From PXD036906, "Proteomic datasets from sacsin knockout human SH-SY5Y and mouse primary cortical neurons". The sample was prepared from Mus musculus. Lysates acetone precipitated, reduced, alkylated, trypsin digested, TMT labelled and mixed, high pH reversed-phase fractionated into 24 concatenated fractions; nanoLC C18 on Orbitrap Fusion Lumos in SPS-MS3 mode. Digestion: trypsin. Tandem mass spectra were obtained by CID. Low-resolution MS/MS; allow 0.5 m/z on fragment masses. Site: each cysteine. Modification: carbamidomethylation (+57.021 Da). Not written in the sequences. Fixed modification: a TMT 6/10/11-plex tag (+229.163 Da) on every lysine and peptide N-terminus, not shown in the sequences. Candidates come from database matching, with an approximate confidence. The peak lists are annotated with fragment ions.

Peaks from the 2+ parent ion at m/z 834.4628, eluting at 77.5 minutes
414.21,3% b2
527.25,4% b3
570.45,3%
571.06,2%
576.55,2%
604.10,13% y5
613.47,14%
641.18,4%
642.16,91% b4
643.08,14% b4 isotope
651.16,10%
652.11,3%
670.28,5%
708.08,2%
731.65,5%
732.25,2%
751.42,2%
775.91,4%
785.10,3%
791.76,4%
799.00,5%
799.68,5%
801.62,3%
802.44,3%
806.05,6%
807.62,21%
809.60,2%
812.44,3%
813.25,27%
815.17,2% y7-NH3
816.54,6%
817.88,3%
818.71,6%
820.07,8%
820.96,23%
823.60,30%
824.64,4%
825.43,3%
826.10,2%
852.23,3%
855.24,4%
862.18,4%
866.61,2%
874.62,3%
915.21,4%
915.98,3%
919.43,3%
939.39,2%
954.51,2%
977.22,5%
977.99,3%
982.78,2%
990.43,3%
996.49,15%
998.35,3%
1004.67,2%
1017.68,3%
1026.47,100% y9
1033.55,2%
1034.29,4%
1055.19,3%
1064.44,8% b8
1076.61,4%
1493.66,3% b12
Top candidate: ALLDPPLDLNSDR - more likely than not